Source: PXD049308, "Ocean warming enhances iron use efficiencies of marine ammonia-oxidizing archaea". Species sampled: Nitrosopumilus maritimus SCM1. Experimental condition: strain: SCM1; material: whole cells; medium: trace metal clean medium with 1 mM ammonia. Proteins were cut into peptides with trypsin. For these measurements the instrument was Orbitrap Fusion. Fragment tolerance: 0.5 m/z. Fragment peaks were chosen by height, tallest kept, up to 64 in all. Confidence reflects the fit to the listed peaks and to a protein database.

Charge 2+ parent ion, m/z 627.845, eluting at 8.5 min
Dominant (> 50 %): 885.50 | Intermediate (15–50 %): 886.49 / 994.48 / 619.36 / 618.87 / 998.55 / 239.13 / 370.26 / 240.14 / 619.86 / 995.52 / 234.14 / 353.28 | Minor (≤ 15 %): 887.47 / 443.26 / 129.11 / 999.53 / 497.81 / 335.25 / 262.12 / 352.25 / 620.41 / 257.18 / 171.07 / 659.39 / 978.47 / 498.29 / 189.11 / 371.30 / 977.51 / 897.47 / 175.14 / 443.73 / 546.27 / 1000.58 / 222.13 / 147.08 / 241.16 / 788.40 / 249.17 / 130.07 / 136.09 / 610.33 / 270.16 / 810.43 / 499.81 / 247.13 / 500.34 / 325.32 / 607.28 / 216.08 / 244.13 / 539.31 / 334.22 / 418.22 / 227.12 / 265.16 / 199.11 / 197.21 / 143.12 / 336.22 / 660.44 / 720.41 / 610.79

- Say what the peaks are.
  175.14 (y1), 239.13 (b2-H2O), 257.18 (b2), 352.25 (b3-H2O), 353.28 (b3-NH3), 370.26 (b3), 371.30 (b3 iso1), 418.22 (y3), 443.26 (y7(2+)), 499.81 (y8(2+)), 546.27 (y4), 618.87 (precursor-H2O(2+)), 659.39 (y5), 660.44 (y5 iso1), 788.40 (y6), 885.50 (y7), 886.49 (y7 iso1), 998.55 (y8), 999.53 (y8 iso1)

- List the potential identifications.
  1. QKLPEIQNER: firm, 99%

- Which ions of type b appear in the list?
  b2 and b3.

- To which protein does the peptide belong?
  Geranylgeranyl reductase (Nmar_1514, A9A4V6), residues 108 to 117.